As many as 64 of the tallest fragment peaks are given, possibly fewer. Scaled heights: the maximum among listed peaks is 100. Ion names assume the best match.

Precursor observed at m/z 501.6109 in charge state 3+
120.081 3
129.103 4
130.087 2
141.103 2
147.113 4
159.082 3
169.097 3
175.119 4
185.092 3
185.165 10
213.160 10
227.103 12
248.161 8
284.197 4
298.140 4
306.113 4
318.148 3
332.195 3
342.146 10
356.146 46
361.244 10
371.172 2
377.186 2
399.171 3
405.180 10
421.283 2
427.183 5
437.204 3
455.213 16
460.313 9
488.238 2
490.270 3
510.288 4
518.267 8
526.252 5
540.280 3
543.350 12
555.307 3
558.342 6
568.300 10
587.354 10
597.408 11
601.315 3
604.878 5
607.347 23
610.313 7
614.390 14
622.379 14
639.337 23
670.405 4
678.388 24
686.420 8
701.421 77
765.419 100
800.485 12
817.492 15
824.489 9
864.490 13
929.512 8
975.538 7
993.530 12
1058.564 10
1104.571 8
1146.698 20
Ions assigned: 147.113 = y1, 248.161 = y2, 361.244 = y3, 460.313 = y4, 607.347 = y5, 678.388 = y6, 765.419 = y7, 864.490 = y8, 993.530 = y9, 610.313 = y11^2, 213.160 = b2, 284.197 = b3, 510.288 = b5, 639.337 = b6, 129.103 = y1-18, 130.087 = y1-17, 543.350 = y5-64, 614.390 = y6-64, 701.421 = y7-64, 800.485 = y8-64, 1104.571 = y10-18, 601.315 = y11-18^2, 185.165 = a2, 298.140 = internal-APE, 306.113 = internal-SAM[Oxidation], 318.148 = internal-AM[Oxidation]V, 356.146 = internal-PEE, 405.180 = internal-VSAM[Oxidation], 427.183 = internal-APEE, 455.213 = internal-PEEV
Rank 1: VLAPEEVSAM[Oxidation]VLTK
ID confidence: near certain, 99%
Modified residues: oxidation on M10
Mass error: +3.1 ppm
Explained intensity: 69%
Protein's organism: Toxoplasma gondii
Stretches of unproven order: V1-L2, P4-E5

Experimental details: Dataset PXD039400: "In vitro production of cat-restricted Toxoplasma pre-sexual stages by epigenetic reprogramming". Species listed for the study: Homo sapiens and Toxoplasma gondii RH. Conditions of this sample: strain: RH AP2XII-1 mAID / AP2XI-2 mAID; material: infected human foreskin fibroblast cells; genotype: AP2XII-1 and AP2XI-2 conditional double knockdown (auxin-inducible degron); treatment: indole-3-acetic acid (AP2 depletion); time: 48 h; medium: DMEM with 10% fetal bovine serum. For digestion, trypsin was used. Instrument for these spectra: Q Exactive HF.